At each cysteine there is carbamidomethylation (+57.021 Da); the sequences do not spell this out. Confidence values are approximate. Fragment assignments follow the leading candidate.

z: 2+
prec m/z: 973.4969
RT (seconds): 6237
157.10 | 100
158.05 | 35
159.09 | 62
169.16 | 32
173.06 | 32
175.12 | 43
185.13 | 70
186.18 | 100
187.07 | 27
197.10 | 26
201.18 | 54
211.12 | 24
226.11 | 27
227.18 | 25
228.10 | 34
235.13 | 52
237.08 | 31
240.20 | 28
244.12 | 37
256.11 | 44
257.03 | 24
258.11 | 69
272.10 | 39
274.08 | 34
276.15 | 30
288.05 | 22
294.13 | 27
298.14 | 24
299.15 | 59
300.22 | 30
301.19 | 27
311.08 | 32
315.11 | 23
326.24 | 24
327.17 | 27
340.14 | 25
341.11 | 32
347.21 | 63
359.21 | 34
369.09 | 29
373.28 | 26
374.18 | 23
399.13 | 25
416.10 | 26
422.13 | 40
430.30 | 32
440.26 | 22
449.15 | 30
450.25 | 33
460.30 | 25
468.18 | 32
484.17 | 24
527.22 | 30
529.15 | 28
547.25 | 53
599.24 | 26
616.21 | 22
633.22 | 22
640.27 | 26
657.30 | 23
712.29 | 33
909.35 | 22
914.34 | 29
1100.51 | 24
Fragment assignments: 276.15 is y2+ +EK, 347.21 is y3+ +A, 460.30 is y4+ +L, 547.25 is y5+ +S, 185.13 is b2+ +AL, 299.15 is b3+ +N, 657.30 is b7+, 914.34 is b9+ +KE, 468.18 is b5-NH3+, 640.27 is b7-NH3+, 157.10 is a2+, 159.09 is Imm-W
ID: ALNADDGKEIWSVSLAEK - fairly high, 90%
Modified residues: none; Formula: C85H136N22O30; Monoisotopic mass: 1944.9793 Da; Precursor error: -0.0 ppm; Protein's organism: Escherichia coli; Measured neutral mass: 1944.979 Da; Stretches of unproven order: A1-L2, A4-G7, K8-E9, I10-V13, E17-K18

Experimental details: Taxonomy: Escherichia coli. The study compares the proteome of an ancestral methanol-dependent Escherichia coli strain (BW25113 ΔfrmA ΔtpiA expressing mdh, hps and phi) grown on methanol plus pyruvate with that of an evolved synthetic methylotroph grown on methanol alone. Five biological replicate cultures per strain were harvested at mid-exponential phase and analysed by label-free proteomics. The enzyme used for digestion was trypsin. Mass spectrometer: Orbitrap Fusion Lumos. Fragment tolerance: 0.5 m/z.